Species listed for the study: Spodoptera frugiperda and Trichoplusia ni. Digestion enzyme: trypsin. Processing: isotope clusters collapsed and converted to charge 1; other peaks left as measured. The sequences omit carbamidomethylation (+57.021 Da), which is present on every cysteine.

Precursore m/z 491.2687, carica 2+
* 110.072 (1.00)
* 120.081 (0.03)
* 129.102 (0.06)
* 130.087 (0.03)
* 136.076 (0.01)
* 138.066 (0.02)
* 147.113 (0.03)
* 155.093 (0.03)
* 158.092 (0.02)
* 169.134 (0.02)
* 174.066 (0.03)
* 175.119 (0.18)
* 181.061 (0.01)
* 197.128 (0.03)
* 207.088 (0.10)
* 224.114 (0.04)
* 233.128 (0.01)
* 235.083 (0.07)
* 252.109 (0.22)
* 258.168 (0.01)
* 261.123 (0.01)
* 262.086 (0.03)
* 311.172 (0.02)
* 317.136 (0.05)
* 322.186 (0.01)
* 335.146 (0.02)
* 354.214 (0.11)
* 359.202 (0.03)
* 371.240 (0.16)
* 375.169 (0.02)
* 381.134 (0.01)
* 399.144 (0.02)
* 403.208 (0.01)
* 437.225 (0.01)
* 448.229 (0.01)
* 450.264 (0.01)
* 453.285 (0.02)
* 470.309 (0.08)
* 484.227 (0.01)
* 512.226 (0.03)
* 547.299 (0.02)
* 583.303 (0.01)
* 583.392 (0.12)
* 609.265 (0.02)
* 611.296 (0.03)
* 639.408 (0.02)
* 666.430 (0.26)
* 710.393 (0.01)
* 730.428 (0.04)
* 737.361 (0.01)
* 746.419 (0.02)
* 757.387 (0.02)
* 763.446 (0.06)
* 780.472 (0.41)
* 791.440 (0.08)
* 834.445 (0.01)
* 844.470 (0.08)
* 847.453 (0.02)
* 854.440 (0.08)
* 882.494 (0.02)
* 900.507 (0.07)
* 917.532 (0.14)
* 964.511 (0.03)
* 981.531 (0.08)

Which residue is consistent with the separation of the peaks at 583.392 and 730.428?
The two peaks differ by 147.036; this matches methionine (M) with oxidation, residue mass 147.035.

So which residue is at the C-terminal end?
Residue: arginine (R).

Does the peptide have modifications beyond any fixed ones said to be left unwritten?
Yes, specifically oxidation on M3.

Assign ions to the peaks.
175.119 is y1 +R | 371.240 is y3 +PV | 470.309 is y4 +V | 583.392 is y5 +L | 730.428 is y6 +M(+15.99) | 844.470 is y7 +N | 252.109 is b2 +HN | 399.144 is b3 +M(+15.99) | 512.226 is b4 +L | 611.296 is b5 +V | 158.092 is y1-NH3 | 354.214 is y3-NH3 | 453.285 is y4-NH3 | 666.430 is y6-CH4SO | 780.472 is y7-CH4SO | 235.083 is b2-NH3 | 335.146 is b3-CH4SO | 381.134 is b3-H2O | 448.229 is b4-CH4SO | 547.299 is b5-CH4SO | 224.114 is a2 | 583.303 is a5 | 981.531 is parent | 169.134 is int VP-CO | 197.128 is int VP | 262.086 is int NM(+15.99) | 375.169 is int NM(+15.99)L | 110.072 is immonium H

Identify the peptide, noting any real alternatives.
* HNM(+15.99)LVPVR 0.99

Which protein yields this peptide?
SFRICE_023336 (SFRICE_023336, A0A2H1WRD4, Spodoptera frugiperda), residues 225 to 232; the same sequence is also encoded elsewhere (other genes: 1).

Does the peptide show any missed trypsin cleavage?
None.